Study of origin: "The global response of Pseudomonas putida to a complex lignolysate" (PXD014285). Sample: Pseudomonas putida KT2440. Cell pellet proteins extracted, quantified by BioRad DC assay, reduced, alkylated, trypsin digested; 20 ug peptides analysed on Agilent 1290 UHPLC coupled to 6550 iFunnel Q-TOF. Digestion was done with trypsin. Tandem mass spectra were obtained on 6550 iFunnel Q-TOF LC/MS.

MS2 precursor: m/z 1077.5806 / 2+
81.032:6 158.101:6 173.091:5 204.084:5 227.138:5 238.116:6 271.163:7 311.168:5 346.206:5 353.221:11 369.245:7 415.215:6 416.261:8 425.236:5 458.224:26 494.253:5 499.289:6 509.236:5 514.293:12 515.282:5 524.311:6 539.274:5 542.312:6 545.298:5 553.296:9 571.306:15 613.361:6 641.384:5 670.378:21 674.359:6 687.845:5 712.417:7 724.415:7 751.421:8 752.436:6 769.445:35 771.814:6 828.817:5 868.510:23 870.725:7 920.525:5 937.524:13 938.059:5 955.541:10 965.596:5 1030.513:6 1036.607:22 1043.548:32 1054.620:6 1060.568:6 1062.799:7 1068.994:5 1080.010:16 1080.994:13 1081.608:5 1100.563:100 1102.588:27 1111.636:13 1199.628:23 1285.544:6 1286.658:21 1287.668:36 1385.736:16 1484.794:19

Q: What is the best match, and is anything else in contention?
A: GVATEIVVVSVGPTTAQEQLR (secure)

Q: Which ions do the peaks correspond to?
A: 1100.563 (y10), 769.445 (b8), 1043.548 (y9), 458.224 (b5), 868.510 (b9), 1199.628 (y11), 1036.607 (b11-H2O), 1286.658 (y12), 670.378 (b7), 1484.794 (y14), 1385.736 (y13), 571.306 (b6), 937.524 (b10-H2O), 1111.636 (b12), 955.541 (b10), 553.296 (b6-H2O), 416.261 (y3), 751.421 (b8-H2O), 415.215 (internal-ATEI), 1054.620 (b11), 311.168 (b4-H2O), 545.298 (y4), 173.091 (internal-AT)

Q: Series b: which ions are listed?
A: b5, b6, b7, b8, b9, b10, b11 and b12.

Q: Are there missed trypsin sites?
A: Zero.

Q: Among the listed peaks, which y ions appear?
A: y3, y4, y9, y10, y11, y12, y13 and y14.